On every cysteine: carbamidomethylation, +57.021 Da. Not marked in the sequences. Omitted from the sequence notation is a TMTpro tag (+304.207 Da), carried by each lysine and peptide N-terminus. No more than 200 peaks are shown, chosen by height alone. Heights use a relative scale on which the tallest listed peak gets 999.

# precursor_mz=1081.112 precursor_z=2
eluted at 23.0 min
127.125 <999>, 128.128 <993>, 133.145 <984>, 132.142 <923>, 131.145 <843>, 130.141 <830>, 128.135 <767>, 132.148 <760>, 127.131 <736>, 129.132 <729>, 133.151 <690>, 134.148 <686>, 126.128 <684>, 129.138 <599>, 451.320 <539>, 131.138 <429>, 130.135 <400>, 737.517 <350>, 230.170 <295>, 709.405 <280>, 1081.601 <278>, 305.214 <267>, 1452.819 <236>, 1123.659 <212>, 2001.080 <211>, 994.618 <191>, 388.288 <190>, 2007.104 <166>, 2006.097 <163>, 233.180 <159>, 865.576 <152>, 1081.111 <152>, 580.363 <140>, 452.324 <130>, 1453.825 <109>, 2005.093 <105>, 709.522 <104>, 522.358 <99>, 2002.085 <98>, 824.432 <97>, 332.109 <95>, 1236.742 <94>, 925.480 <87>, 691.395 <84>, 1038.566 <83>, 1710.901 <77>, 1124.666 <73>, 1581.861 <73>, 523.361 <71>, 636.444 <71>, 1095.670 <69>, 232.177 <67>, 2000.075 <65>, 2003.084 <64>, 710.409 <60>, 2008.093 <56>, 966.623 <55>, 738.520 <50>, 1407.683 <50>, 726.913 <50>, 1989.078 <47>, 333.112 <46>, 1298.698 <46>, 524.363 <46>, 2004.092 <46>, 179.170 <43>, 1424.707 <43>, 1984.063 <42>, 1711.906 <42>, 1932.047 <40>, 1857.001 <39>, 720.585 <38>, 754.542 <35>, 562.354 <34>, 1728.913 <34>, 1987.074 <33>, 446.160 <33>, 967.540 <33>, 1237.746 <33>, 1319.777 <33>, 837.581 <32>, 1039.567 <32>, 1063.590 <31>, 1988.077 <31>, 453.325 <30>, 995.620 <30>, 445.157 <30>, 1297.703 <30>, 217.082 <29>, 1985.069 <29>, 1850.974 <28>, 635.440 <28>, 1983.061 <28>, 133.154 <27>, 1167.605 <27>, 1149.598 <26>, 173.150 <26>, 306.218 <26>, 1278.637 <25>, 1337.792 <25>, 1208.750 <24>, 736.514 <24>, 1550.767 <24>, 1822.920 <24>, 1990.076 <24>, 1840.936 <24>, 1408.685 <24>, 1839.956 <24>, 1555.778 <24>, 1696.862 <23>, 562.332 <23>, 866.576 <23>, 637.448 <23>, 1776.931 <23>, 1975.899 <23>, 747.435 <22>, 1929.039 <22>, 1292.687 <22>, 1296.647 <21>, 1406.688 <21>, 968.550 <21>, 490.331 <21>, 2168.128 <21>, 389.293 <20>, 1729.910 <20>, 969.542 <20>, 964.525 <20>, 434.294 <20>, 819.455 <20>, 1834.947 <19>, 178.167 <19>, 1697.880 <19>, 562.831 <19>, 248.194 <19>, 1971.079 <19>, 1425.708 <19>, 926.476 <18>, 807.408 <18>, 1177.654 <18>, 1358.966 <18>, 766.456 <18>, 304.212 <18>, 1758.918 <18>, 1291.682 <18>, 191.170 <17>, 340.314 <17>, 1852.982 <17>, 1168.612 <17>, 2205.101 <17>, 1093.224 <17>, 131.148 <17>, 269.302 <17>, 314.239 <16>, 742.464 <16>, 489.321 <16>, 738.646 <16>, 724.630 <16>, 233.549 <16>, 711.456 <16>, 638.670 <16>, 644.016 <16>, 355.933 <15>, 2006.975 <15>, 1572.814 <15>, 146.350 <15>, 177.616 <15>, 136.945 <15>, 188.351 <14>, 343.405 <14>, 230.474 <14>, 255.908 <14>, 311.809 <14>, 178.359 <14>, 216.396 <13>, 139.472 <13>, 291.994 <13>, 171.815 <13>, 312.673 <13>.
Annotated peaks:
- 451.320: y1+ +K
- 580.363: y2+ +E
- 709.405: y3+ +E
- 824.432: y4+ +D
- 925.480: y5+ +T
- 1038.566: y6+ +L
- 1167.605: y7+ +E
- 1296.647: y8+ +E
- 1424.707: y9+ +Q
- 737.517: b1+ +K
- 865.576: b2+ +Q
- 994.618: b3+ +E
- 1123.659: b4+ +E
- 1236.742: b5+ +L
- 1337.792: b6+ +T
- 1452.819: b7+ +D
- 726.913: b7++
- 1581.861: b8+ +E
- 1710.901: b9+ +E
- 434.294: y1-NH3+
- 562.354: y2-H2O+
- 691.395: y3-H2O+
- 807.408: y4-NH3+
- 1149.598: y7-H2O+
- 1278.637: y8-H2O+
- 1406.688: y9-H2O+
- 1407.683: y9-NH3+
- 1319.777: b6-H2O+
- 709.522: a1+
- 837.581: a2+
- 966.623: a3+
- 1095.670: a4+
- 1208.750: a5+
- 1081.111: prec++
- 217.082: int. TD
- 305.214: tag ion
- 126.128: reporter ion
- 127.125: reporter ion
- 127.131: reporter ion
- 128.128: reporter ion
- 128.135: reporter ion
- 129.132: reporter ion
- 129.138: reporter ion
- 130.135: reporter ion
- 130.141: reporter ion
- 131.138: reporter ion
- 131.145: reporter ion
- 131.148: reporter ion
- 132.142: reporter ion
- 132.148: reporter ion
- 133.145: reporter ion
- 133.151: reporter ion
- 133.154: reporter ion
- 134.148: reporter ion
- 306.218: tag ion 13C
- 452.324: y1+ 13C
- 453.325: y1+ 13C2
- 710.409: y3+ 13C
- 738.520: b1+ 13C
- 866.576: b2+ 13C
- 926.476: y5+ 13C
- 995.620: b3+ 13C
- 1039.567: y6+ 13C
- 1124.666: b4+ 13C
- 1168.612: y7+ 13C
- 1237.746: b5+ 13C
- 1408.685: y9-NH3+ 13C
- 1425.708: y9+ 13C
- 1453.825: b7+ 13C
- 1711.906: b9+ 13C
Sequences that fit:
1) KQEELTDEEK, probability 99%
Modified residues: only the fixed ones | Chemical formula: C75[13C]21H160N16[15N]6O32 | Calculated mass: 2160.2096 Da | Backbone bonds with an ion: 9 of 9 | Taxon: Rattus norvegicus | Stretches of unproven order: none

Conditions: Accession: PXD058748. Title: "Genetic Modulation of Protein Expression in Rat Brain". Derived from Rattus norvegicus. The sample: material: whole brain. Proteolysis: trypsin. Precursors were fragmented using HCD; instrument: Orbitrap Fusion.